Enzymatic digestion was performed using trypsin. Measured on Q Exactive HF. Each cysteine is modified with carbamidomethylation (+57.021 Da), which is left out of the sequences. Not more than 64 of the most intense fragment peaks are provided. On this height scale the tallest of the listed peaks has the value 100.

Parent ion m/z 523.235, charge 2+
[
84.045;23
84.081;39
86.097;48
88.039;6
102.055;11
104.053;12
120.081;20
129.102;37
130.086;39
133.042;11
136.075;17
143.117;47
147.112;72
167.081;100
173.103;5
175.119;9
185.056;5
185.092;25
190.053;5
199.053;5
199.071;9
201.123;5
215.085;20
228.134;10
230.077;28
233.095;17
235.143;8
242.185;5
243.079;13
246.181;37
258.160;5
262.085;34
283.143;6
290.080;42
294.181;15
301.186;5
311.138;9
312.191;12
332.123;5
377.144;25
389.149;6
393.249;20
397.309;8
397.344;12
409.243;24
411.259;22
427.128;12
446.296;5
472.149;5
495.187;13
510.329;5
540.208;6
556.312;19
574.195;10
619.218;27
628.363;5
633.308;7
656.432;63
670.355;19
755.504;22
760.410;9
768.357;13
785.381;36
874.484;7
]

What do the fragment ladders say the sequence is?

Precursor m/z 523.235, charge 2+, neutral mass 1044.455 Da.

y series, read from the C-terminus, beginning at water plus a proton (19.018):
y1 147.112: +128.094 = K
y2 246.181: +99.069 = V
y3 409.243: +163.062 = Y
y4 556.312: +147.069 = F
y5 670.355: +114.043 = N
y6 785.381: +115.026 = D
From the last y ion to the intact peptide (MH+): 260.08 = a gap that could be E + M

Together the steps give {260.08}DNFYVK, with each open stretch written as its mass.

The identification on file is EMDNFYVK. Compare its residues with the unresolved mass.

EM accounts for the 260.08 gap (calc. 260.083).
Total: 1044.459 Da calculated, 1044.455 Da from the precursor.

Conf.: 0.99
Ions assigned:
147.112,y1
246.181,y2
409.243,y3
556.312,y4
670.355,y5
785.381,y6
129.102,y1-H2O
130.086,y1-NH3
768.357,y6-NH3
243.079,b2-H2O
472.149,b4-H2O
619.218,b5-H2O
102.055,a1
233.095,a2
377.144,internal DNF
540.208,internal DNFY
84.045,Imm-E-H2O
84.081,Imm-K-NH3
88.039,Imm-D
104.053,Imm-M
120.081,Imm-F
136.075,Imm-Y
Probable second peptide in the scan: CEVPLTVVK, charge 2, m/z 522.79; its peaks: b2 290.080, b3 389.149, y4 446.296, y6 656.432, y7 755.504